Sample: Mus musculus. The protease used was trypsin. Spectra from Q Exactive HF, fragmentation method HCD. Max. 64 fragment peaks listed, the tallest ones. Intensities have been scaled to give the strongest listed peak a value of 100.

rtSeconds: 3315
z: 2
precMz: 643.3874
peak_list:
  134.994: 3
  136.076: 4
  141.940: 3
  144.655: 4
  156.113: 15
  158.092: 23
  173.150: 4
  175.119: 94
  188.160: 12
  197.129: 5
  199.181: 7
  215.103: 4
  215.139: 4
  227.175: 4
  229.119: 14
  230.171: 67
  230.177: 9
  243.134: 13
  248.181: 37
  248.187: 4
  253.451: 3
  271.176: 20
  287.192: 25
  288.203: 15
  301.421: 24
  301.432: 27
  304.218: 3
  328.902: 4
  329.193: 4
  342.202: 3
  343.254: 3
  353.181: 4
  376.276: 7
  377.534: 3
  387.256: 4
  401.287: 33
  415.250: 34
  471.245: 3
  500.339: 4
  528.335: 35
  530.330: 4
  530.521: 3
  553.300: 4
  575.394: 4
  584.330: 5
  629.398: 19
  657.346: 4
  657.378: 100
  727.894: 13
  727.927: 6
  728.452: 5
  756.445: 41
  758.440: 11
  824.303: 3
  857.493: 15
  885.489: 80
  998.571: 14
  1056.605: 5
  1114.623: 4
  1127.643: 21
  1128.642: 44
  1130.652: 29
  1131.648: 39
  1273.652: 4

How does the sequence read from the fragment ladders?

At charge 2+, a precursor m/z of 643.3874 gives a neutral mass of 1284.760 Da.

y series (read from the C-terminus; start 19.018, water plus a proton):
y1 175.119: +156.101 = R
y2 288.203: +113.084 = L/I
y3 401.287: +113.084 = L/I
y4 530.330: +129.043 = E
y5 629.398: +99.068 = V
y6 758.440: +129.042 = E
From the last y ion to the intact peptide (MH+): 527.33 = a stretch of undetermined residues

b fragments, read from the N-terminus, starting with one proton (1.007):
b1 287.192: +286.185 = G with the terminal +229.16
b2 415.250: +128.058 = Q
b3 528.335: +113.085 = L/I
b4 657.378: +129.043 = E
b5 756.445: +99.067 = V
b6 885.489: +129.044 = E
b7 998.571: +113.082 = L/I
Spacing between the final b ion and MH+ minus water: 269.19 = tentatively L/I + R, order unknown

The spectrum is assigned to [TMT6plex]-GQLEVEIIR, calculated mass 1284.760 Da. Telling L from I takes more than these masses.

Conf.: near certain, 99%
Ion assignments:
158.092  y1-NH3
175.119  y1
199.181  internal-II-CO
215.139  internal-LE-CO
227.175  internal-II
229.119  internal-EV
230.171  tag ion
243.134  internal-LE
271.176  y2-NH3
287.192  b1
288.203  y2
342.202  internal-LEV
387.256  a2
401.287  y3
415.250  b2
471.245  internal-LEVE
500.339  a3
528.335  b3
530.330  y4
629.398  y5
657.378  b4
728.452  a5
756.445  b5
758.440  y6
857.493  a6
885.489  b6
998.571  b7